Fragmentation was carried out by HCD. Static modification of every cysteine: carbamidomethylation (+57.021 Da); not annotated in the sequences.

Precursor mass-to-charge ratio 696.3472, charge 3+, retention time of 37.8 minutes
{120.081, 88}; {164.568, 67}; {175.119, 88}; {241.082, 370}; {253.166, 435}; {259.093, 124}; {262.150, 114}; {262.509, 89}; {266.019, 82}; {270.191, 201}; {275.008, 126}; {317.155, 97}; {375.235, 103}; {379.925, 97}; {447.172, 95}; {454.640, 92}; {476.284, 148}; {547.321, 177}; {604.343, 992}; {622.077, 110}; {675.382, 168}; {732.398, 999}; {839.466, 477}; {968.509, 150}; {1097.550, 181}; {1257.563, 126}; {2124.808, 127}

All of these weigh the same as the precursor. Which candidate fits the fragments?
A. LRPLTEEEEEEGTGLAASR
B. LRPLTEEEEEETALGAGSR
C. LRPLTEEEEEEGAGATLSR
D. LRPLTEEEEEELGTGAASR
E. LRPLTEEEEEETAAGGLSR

The answer is C.

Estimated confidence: 99%
Ion assignments: y1 at 175.119, y2 at 262.150, y3 at 375.235, y4 at 476.284, y5 at 547.321, y6 at 604.343, y7 at 675.382, y8 at 732.398, b2 at 270.191, b7 at 839.466, b8 at 968.509, b9 at 1097.550, b2-NH3 at 253.166, int(EE-H2O) at 241.082, int(EE) at 259.093